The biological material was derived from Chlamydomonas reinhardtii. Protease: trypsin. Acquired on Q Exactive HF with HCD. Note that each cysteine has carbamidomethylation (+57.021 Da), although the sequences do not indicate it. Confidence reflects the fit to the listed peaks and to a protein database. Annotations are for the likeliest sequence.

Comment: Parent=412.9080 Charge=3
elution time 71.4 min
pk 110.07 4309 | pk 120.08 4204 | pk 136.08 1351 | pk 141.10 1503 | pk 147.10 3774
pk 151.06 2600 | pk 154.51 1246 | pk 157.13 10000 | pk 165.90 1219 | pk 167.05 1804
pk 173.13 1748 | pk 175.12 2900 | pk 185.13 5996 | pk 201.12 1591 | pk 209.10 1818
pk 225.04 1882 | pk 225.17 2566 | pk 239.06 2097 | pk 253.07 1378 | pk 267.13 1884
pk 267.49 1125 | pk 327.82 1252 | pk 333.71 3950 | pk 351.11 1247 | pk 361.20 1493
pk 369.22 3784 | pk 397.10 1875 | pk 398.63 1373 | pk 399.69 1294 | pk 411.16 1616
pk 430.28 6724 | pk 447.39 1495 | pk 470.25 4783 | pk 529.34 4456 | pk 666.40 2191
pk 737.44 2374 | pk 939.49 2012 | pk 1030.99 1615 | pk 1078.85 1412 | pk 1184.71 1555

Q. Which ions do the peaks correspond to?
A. y1 = 175.12, y4 = 430.28, y5 = 529.34, y6 = 666.40, y6²⁺ = 333.71, y7 = 737.44, y7²⁺ = 369.22, y9 = 939.49, y9²⁺ = 470.25, b2 = 185.13, a2 = 157.13, internal LS-CO = 173.13, internal LS = 201.12, internal AH = 209.10, internal SDAH = 411.16, Imm-H = 110.07

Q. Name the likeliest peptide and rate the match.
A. LALSDAHVAALR [0.99]

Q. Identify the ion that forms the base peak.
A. m/z 157.13 is assigned as a2, that is, the first 2 residues (LA), charge 1+, minus CO.